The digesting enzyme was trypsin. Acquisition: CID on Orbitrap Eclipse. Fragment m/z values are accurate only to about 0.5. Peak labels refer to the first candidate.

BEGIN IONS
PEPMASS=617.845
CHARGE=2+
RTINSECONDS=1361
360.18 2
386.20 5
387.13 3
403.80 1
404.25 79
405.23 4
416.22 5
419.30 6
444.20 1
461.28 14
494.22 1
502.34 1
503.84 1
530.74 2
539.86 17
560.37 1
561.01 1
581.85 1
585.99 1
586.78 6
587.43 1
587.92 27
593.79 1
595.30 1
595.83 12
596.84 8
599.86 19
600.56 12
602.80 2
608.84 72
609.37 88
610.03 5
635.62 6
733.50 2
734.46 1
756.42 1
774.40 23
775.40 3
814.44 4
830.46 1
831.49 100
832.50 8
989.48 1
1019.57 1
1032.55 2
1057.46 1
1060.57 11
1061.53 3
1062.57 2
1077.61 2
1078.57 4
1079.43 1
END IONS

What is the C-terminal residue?
R (arginine).

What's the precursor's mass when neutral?
1233.675 Da, where the mass equals 2 times (m/z − 1.00728).

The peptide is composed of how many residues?
Peptide length = 9 residues.

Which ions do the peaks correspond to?
y4 at 404.25, y8 at 774.40, b1 +[TMTpro]-R at 461.28, b5 at 831.49, b5(2+) at 416.22, b8 +GTA at 1060.57, y4-18 at 386.20, b5-17 at 814.44, a8 at 1032.55, precursor-18(2+) at 608.84, y4 isotope at 405.23, y8 isotope at 775.40, b5 isotope at 832.50, b8 isotope at 1061.53

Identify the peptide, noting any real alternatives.
[TMTpro]-RPASDGTAR, high

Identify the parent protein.
Putative secreted protein (KY5_7364, A0A291QLE7), residues 223 to 231.